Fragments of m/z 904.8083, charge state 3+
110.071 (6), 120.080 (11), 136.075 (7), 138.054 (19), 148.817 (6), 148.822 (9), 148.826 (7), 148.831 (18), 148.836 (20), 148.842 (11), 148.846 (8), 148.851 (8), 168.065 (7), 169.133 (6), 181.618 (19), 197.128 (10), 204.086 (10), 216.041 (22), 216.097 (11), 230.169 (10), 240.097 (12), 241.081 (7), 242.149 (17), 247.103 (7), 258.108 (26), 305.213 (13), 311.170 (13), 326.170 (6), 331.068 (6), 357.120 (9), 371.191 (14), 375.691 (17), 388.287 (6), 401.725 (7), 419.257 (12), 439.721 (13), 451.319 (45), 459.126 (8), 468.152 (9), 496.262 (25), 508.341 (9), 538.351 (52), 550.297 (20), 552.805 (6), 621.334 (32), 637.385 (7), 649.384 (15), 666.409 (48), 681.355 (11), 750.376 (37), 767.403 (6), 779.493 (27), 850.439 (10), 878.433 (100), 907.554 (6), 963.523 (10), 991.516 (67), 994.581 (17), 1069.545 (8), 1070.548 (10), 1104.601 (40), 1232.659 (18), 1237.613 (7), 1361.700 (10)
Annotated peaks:
| m/z | ion |
|---|---|
| 136.075 | imm. Y |
| 216.041 | imm. Y(ph) |
| 216.097 | int SQ |
| 240.097 | int EQ-H2O |
| 242.149 | int QI |
| 258.108 | int EQ |
| 305.213 | intact tag |
| 331.068 | int Y(+79.97)S |
| 357.120 | int IY(+79.97) |
| 371.191 | int EQI |
| 419.257 | b1 |
| 451.319 | y1 |
| 459.126 | int Y(+79.97)SQ |
| 538.351 | y2 |
| 550.297 | b2 |
| 621.334 | b3 |
| 649.384 | y3-NH3 |
| 666.409 | y3 |
| 750.376 | b4 |
| 779.493 | y4 |
| 850.439 | a5 |
| 878.433 | b5 |
| 907.554 | y5 |
| 963.523 | a6 |
| 991.516 | b6 |
| 994.581 | y6 |
| 1104.601 | b7 |
| 1232.659 | b8 |
| 1237.613 | y7 |
| 1361.700 | b9 |
Possible identities:
1. (+304.21)-NMAEQIIQEIY(+79.97)SQIQSK(+304.21) isolated at M+1 - probable
Molecular formula: C103[13C]14H194N25[15N]4O39PS | Calculated monoisotopic mass: 2710.3898 Da | Bonds covered: 16 of 16 | Order taken from the database: none

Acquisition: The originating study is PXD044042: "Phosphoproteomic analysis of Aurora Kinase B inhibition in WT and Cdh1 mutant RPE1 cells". The sample was taken from Homo sapiens. Urea lysis, reduction/alkylation, LysC/trypsin digestion, TMT16 labelling, pooling, Fe-NTA phosphopeptide enrichment, StageTip desalting; hrMS2 on Orbitrap Eclipse (flow-through fractionated by basic reverse phase for RTS-SPS-MS3). Sample conditions: strain: RPE1; material: cells; tmt mix: wild type and Cdh1 mutant, barasertib and untreated. The protease used was trypsin. Acquired on Orbitrap Eclipse with HCD.